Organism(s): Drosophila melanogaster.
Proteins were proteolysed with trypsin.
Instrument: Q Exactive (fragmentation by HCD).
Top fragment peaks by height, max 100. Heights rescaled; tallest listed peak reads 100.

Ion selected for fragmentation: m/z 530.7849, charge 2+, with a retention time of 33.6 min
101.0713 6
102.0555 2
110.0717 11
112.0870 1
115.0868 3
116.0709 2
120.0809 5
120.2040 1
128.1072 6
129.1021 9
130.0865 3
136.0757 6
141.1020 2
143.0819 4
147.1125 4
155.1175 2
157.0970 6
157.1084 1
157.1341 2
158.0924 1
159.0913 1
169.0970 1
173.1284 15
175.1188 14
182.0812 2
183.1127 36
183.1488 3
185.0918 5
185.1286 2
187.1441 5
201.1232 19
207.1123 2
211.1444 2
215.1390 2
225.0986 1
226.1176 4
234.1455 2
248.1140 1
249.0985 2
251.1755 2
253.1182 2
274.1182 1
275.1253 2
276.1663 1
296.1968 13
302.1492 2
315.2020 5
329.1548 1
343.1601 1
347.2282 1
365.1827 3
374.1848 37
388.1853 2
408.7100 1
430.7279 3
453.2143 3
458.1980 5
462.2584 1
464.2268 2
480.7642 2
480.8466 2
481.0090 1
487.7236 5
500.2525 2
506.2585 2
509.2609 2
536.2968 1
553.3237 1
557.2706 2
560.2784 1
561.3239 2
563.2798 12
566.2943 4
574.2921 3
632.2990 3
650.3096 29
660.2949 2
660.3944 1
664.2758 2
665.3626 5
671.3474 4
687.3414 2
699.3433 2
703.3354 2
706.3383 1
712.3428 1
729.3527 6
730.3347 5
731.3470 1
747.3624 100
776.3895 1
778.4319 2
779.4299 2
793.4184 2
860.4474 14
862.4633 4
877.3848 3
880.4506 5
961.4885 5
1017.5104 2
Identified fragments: 175.1188 is y1 +R; 506.2585 is y4 +TTE; 563.2798 is y5 +G; 650.3096 is y6 +S; 747.3624 is y7 +P; 374.1848 is y7²⁺; 860.4474 is y8 +L; 430.7279 is y8²⁺; 961.4885 is y9 +T; 201.1232 is b2 +VT; 157.1084 is y1-H2O; 158.0924 is y1-NH3; 388.1853 is y3-NH3; 632.2990 is y6-H2O; 729.3527 is y7-H2O; 730.3347 is y7-NH3; 365.1827 is y7-H2O²⁺; 183.1127 is b2-H2O; 296.1968 is b3-H2O; 173.1284 is a2; 157.0970 is int PS-CO; 183.1488 is int LP-CO; 185.0918 is int PS; 187.1441 is int TL-CO; 211.1444 is int LP; 215.1390 is int TL; 343.1601 is int PSGT; 102.0555 is imm(E); 112.0870 is imm(R-NH3)
Ranked matches:
* VTLPSGTTER	99%
Modified residues: none; Molecular formula: C44H77N13O17; Monoisotopic mass: 1059.5560 Da; Precursor error: -0.7 ppm; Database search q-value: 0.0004; Observed mass: 1059.555 Da; Stretches of unproven order: T7-E9